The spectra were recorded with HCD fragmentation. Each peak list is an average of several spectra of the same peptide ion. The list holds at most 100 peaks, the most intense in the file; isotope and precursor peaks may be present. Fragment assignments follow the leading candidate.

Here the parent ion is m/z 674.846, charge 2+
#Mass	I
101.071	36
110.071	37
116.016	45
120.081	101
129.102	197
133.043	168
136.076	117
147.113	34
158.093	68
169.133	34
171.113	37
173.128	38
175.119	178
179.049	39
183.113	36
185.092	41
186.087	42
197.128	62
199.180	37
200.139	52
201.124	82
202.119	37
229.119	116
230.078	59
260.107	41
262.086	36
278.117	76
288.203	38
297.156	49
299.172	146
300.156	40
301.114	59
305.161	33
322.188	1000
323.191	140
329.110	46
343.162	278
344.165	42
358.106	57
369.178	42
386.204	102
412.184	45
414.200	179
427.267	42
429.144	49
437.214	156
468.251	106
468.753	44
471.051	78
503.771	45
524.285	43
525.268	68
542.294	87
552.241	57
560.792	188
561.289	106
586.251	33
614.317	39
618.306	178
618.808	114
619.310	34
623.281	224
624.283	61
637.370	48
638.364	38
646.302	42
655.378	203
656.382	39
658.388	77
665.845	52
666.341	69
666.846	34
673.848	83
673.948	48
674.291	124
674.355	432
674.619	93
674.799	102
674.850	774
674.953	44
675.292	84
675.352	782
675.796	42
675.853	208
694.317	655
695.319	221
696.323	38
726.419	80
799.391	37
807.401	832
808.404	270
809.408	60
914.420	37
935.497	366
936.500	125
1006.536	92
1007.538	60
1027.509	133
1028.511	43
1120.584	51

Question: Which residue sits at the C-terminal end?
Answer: Arginine, R.

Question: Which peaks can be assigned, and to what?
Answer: [(120.081, "F immonium"), (158.093, "y(1)-NH3"), (175.119, "y(1)"), (186.087, "int(NA)"), (200.139, "int(AK)"), (201.124, "a(2)"), (229.119, "b(2)"), (230.078, "int(DN)"), (301.114, "int(DNA)"), (305.161, "y(2)-NH3"), (322.188, "y(2)"), (323.191, "y(2) 13C"), (343.162, "b(3)"), (344.165, "b(3) 13C"), (386.204, "a(4)"), (414.200, "b(4)"), (427.267, "int(NAKL)"), (437.214, "y(3)"), (468.251, "y(8) 2+"), (468.753, "y(8) 2+ 13C"), (503.771, "y(9) 2+"), (524.285, "b(5)-H2O"), (525.268, "b(5)-NH3"), (542.294, "b(5)"), (552.241, "y(4)"), (560.792, "y(10) 2+"), (561.289, "y(10) 2+ 13C"), (618.306, "y(11) 2+"), (618.808, "y(11) 2+ 13C"), (619.310, "y(11) 2+ 13C2"), (623.281, "y(5)"), (624.283, "y(5) 13C"), (637.370, "b(6)-H2O"), (638.364, "b(6)-H2O 13C"), (655.378, "b(6)"), (656.382, "b(6) 13C"), (665.845, "parent-H2O 2+"), (666.341, "parent-NH3 2+"), (666.846, "parent-NH3 2+ 13C"), (674.850, "parent 2+"), (675.352, "parent 2+ 13C"), (675.853, "parent 2+ 13C2"), (694.317, "y(6)"), (695.319, "y(6) 13C"), (696.323, "y(6) 13C2"), (726.419, "b(7)"), (807.401, "y(7)"), (808.404, "y(7) 13C"), (809.408, "y(7) 13C2"), (935.497, "y(8)"), (936.500, "y(8) 13C"), (1006.536, "y(9)"), (1007.538, "y(9) 13C"), (1027.509, "b(10)"), (1028.511, "b(10) 13C"), (1120.584, "y(10)")]

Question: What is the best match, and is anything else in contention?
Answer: IDNAKLAADDFR [0.99]

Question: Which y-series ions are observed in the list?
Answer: y1, y2, y3, y4, y5, y6, y7, y8, y9, y10 and y11.